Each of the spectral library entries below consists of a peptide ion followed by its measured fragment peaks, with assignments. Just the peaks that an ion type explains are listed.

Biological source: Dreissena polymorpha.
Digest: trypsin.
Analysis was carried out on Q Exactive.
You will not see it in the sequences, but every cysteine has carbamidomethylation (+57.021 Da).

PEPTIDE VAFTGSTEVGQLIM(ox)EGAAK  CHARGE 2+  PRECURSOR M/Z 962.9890
143.118 17 a_2
147.113 11 y_1
171.112 33 b_2
218.150 16 y_2
219.113 9 internal-AF
221.128 14 internal-FT-28
231.114 9 internal-FT-18
249.123 26 internal-FT
318.180 15 b_3
320.160 12 internal-AFT
329.145 9 internal-EGAA
346.209 32 y_4
401.218 9 b_4-18
419.231 10 b_4
475.249 26 y_5
558.287 34 y_11-17^2
622.284 47 y_6
671.371 25 y_7-64
735.370 33 y_7
775.361 14 b_8-18
784.459 14 y_8-64
793.377 9 b_8
848.455 26 y_8
912.513 9 y_9-64
969.536 70 y_10-64
976.515 9 y_9
1015.517 11 y_10-18
1033.532 100 y_10
1068.605 33 y_11-64
1132.602 51 y_11
1197.653 18 y_12-64
1261.654 19 y_12
1298.693 16 y_13-64
1362.687 19 y_13
1385.718 14 y_14-64
1442.746 24 y_15-64
1449.728 11 y_14
1506.743 22 y_15
1607.784 13 y_16
Confidence: very strong, 99%